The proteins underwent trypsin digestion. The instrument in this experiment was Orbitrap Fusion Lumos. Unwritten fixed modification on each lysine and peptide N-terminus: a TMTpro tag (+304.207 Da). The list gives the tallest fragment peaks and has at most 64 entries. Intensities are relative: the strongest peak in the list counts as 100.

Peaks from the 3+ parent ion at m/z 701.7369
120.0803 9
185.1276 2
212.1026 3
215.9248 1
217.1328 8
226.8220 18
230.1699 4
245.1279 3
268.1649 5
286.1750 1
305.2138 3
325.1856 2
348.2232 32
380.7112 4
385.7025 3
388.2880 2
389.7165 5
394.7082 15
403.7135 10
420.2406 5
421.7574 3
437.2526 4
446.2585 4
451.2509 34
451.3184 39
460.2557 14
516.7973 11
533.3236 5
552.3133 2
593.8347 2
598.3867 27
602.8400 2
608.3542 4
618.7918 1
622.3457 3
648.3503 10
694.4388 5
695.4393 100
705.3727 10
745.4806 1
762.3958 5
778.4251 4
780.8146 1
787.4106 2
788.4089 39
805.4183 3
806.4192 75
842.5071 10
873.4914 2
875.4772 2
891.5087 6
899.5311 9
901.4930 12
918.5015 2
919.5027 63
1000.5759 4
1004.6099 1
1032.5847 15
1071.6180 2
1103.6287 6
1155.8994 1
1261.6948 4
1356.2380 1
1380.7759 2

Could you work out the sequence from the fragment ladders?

Since the precursor at m/z 701.7369 has charge 3+, its neutral mass is 2102.189 Da.

Reading the y ions from the C-terminus, with water plus a proton (19.018) as the start:
y1 451.3184: +432.3006 = K(+304.21)
y2 598.3867: +147.0683 = F
y3 695.4393: +97.0526 = P
y4 842.5071: +147.0678 = F
y5 899.5311: +57.0240 = G
y6 1000.5759: +101.0448 = T
y7 1071.6180: +71.0421 = A
MH+ minus the last y ion: 1031.58 = an unread stretch

b series, N-terminal end first, starting from the mass of a proton (1.007):
b1 420.2406: +419.2333 = D with the terminal +304.21
b2 533.3236: +113.0830 = L/I
b3 648.3503: +115.0267 = D
b4 705.3727: +57.0224 = G
b5 806.4192: +101.0465 = T
b6 919.5027: +113.0835 = L/I
b7 1032.5847: +113.0820 = L/I
b8 1103.6287: +71.0440 = A
b10 1261.6948: +158.0661 = a gap consistent with A + S, or G + T

The peptide in the match is DLDGTILATGFPFK, at 2102.191 Da by calculation. The ladders do not distinguish L from I.

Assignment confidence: near certain
Peak identities: y1 at 451.3184; y2 at 598.3867; y3 at 695.4393; y3^2 at 348.2232; y4 at 842.5071; y4^2 at 421.7574; y5 at 899.5311; y6 at 1000.5759; y7 at 1071.6180; b1 at 420.2406; b2 at 533.3236; b3 at 648.3503; b4 at 705.3727; b5 at 806.4192; b6 at 919.5027; b7 at 1032.5847; b8 at 1103.6287; b10 at 1261.6948; b5-H2O at 788.4089; b6-H2O at 901.4930; a5 at 778.4251; a6 at 891.5087; int LA at 185.1276; int FP-CO at 217.1328; int FP at 245.1279; int LAT-H2O at 268.1649; int LAT at 286.1750; imm. F at 120.0803; tag ion at 305.2138